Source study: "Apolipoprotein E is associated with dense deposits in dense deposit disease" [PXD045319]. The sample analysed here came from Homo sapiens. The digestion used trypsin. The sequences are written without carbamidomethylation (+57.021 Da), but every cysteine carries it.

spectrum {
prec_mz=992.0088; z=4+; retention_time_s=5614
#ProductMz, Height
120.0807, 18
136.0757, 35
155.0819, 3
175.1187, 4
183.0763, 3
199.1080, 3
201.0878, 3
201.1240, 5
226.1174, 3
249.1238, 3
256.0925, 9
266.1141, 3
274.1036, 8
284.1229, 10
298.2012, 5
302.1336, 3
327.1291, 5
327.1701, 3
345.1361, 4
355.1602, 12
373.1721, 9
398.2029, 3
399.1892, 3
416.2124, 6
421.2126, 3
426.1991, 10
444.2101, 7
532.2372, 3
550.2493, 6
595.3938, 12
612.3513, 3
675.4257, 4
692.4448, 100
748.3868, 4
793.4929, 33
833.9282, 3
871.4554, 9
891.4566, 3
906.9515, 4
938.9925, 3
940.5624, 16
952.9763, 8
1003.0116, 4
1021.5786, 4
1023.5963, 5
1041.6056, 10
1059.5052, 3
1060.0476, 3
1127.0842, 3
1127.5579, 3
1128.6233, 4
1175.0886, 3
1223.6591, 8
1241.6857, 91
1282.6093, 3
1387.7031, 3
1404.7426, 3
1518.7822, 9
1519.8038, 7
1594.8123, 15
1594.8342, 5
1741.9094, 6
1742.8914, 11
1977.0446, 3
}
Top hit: GDTVAPGAEGLLNLRPDDFVFYVGGYP(+15.99)STFTPPPLLR
Certainty: about even, 40%
Could also be: none
Neutral mass: 3964.006 Da
Peak assignments: immonium F 120.0807, immonium Y 136.0757, internal PG 155.0819, y1 175.1187, internal AE-H2O 183.0763, internal TP 199.1080, internal AE 201.0878, internal TV 201.1240, internal APG 226.1174, internal TF 249.1238, b3-H2O 256.0925, b3 274.1036, internal P(+15.99)ST-H2O 284.1229, y5++ 298.2012, internal P(+15.99)ST 302.1336, b4-H2O 355.1602, b4 373.1721, a5 416.2124, b5-H2O 426.1991, b5 444.2101, internal P(+15.99)STFT 550.2493, y5 595.3938, y11-H2O++ 612.3513, y6-NH3 675.4257, y6 692.4448, y7 793.4929, y8 940.5624, y9-H2O 1023.5963, y9 1041.6056, y11 1241.6857, y12 1404.7426, y14 1518.7822